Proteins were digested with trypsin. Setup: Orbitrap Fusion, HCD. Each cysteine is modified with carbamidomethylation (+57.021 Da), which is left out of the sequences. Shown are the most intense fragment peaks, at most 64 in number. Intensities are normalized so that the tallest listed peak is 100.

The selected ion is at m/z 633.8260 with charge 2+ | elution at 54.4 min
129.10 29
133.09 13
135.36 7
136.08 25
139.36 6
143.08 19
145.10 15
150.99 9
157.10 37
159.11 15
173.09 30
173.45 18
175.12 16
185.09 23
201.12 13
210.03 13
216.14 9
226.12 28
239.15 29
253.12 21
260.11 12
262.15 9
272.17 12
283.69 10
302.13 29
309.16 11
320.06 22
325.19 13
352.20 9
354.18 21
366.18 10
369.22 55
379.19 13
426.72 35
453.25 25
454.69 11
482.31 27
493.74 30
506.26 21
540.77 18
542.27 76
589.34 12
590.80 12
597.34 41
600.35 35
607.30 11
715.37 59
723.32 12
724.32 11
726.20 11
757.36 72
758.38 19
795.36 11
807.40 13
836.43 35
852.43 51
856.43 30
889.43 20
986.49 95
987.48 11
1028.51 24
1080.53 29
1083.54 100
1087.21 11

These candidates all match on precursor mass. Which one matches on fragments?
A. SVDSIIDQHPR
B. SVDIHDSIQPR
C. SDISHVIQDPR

B, peptide SVDIHDSIQPR. Per candidate, the matched b and y ions number 5 for A, 8 for B and 2 for C.

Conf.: 99%
Fragment assignments: y1 +R at 175.12, y5 at 600.35, y6 +D at 715.37, y7 +H at 852.43, y7++ at 426.72, y9 +DI at 1080.53, y9++ at 540.77, b3 +SVD at 302.13, a2 at 159.11